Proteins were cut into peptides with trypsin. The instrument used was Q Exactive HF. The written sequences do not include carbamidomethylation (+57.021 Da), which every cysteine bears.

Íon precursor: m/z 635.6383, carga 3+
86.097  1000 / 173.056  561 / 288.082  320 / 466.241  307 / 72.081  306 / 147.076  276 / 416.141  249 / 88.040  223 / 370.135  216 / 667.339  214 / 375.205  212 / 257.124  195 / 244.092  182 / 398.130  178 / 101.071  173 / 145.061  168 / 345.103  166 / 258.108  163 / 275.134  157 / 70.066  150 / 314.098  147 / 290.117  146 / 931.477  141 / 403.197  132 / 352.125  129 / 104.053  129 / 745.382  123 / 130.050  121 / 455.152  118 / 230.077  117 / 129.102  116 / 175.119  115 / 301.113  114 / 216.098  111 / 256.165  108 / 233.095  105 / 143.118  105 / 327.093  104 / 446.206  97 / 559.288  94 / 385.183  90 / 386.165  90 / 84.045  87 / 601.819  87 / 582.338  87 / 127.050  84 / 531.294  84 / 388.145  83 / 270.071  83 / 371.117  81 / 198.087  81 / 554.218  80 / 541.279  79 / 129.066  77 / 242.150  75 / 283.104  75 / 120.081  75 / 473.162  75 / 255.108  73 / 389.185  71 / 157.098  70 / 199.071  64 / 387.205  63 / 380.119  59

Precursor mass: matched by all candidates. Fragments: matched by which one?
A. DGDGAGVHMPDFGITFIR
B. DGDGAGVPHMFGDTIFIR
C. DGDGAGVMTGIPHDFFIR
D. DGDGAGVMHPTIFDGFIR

Result: C, DGDGAGVMTGIPHDFFIR. A count of matched b and y ions gives 8 for A, 8 for B, 12 for C and 9 for D.

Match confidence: 99%
What each peak is: 70.066 -> imm P; 72.081 -> imm V; 86.097 -> imm L/I; 88.040 -> a1; 101.071 -> int GA-CO; 104.053 -> imm M; 120.081 -> imm F; 129.066 -> int GA; 129.102 -> int GV-CO; 145.061 -> a2; 157.098 -> int GV; 173.056 -> b2; 175.119 -> y1; 230.077 -> int GDG; 233.095 -> int MT; 244.092 -> int DGA; 270.071 -> b3-H2O; 288.082 -> b3; 290.117 -> int MTG; 301.113 -> int GDGA; 327.093 -> b4-H2O; 345.103 -> b4; 388.145 -> a5; 389.185 -> int GVMT; 398.130 -> b5-H2O; 403.197 -> int MTGI; 416.141 -> b5; 455.152 -> b6-H2O; 466.241 -> y7++; 473.162 -> b6; 554.218 -> b7-H2O; 582.338 -> y4; 601.819 -> y10++; 667.339 -> y11++; 745.382 -> y13++; 931.477 -> y7